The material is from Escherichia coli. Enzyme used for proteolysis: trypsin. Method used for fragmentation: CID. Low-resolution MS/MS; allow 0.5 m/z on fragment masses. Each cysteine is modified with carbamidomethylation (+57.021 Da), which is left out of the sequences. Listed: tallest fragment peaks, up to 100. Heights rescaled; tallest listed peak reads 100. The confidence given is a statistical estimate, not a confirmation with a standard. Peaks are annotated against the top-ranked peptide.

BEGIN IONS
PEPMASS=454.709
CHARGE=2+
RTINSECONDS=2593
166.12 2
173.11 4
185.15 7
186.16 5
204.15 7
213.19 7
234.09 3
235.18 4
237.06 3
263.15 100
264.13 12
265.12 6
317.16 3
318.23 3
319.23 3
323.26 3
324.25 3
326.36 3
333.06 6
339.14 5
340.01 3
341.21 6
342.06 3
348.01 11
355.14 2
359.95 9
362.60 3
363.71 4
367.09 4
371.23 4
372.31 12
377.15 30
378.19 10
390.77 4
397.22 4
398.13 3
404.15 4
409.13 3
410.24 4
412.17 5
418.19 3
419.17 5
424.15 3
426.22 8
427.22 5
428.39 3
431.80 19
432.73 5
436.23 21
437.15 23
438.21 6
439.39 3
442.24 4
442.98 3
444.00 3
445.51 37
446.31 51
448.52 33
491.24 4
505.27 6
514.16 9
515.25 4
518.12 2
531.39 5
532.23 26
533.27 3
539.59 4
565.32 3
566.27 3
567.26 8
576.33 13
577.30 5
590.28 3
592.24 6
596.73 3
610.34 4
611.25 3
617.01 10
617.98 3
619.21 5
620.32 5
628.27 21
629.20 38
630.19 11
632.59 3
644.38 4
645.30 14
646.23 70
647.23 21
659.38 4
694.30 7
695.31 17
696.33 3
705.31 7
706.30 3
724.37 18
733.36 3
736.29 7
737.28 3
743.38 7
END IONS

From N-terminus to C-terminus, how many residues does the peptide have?
The peptide is 10 residues long.

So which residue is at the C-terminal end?
Phenylalanine, i.e. F.

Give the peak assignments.
166.12 -> y1+, 263.15 -> y2+, 377.15 -> y3+, 505.27 -> y5+, 592.24 -> y6+, 736.29 -> y8+, 173.11 -> b2+, 317.16 -> b4+, 404.15 -> b5+, 532.23 -> b7+, 646.23 -> b8+, 743.38 -> b9+, 514.16 -> b7-H2O+, 628.27 -> b8-H2O+, 629.20 -> b8-NH3+, 445.51 -> p-H2O++, 378.19 -> y3+ isotope, 515.25 -> b7-H2O+ isotope, 533.27 -> b7+ isotope, 630.19 -> b8-NH3+ isotope, 647.23 -> b8+ isotope, 737.28 -> y8+ isotope

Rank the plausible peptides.
TAGSSGANPF (confidence 0.99)

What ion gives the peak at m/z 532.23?
The identity of the m/z 532.23 peak is b7+: the first 7 residues (TAGSSGA), charge 1+.

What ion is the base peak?
That peak, m/z 263.15, is y2+: the last 2 residues (PF), charge 1+.

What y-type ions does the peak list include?
y1, y2, y3, y5, y6 and y8.